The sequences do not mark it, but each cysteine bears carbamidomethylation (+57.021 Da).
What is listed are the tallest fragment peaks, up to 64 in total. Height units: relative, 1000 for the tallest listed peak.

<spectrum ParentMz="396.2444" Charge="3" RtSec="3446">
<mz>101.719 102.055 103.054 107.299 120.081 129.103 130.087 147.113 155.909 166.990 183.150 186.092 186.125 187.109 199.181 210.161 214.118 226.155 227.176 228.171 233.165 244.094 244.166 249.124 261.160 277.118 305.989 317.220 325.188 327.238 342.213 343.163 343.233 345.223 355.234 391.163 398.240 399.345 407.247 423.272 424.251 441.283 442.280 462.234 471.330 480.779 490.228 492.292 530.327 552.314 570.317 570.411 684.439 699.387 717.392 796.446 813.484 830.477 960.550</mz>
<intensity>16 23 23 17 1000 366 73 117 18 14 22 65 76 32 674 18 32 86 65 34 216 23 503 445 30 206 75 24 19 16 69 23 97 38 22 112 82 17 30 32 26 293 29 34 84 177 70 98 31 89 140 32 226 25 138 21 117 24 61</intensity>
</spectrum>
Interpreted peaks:
m/z 147.113: y1
m/z 244.166: y2
m/z 343.233: y3
m/z 471.330: y4
m/z 684.439: y6
m/z 813.484: y7
m/z 407.247: y7++
m/z 960.550: y8
m/z 480.779: y8++
m/z 227.176: b2
m/z 129.103: y1-H2O
m/z 130.087: y1-NH3
m/z 226.155: y2-H2O
m/z 796.446: y7-NH3
m/z 398.240: y7-H2O++
m/z 199.181: a2
m/z 186.125: int. NV-CO
m/z 214.118: int. NV
m/z 228.171: int. VK
m/z 233.165: int. IF-CO
m/z 244.094: int. EN
m/z 249.124: int. FE-CO
m/z 261.160: int. IF
m/z 277.118: int. FE
m/z 327.238: int. VKV
m/z 342.213: int. NVK
m/z 343.163: int. ENV
m/z 391.163: int. FEN
m/z 441.283: int. NVKV
m/z 490.228: int. FENV
m/z 102.055: imm E
m/z 120.081: imm F
Shortlist:
- LIFENVKVPK [0.99]
Calculated monoisotopic mass: 1185.7121 Da
Intensity explained: 83%
Cleavages seen: 7 of 9
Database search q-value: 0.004
Cleavage: one end was not made by the enzyme
Stretches of unproven order: N5-V6

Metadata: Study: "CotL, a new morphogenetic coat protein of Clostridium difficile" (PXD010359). Organism: Clostridioides difficile 630. The sample: strain: 630; material: spores; extract: total spore proteins, urea 8 M. Peptides were produced with trypsin as the protease. MS instrument: Q Exactive HF | fragmentation: HCD.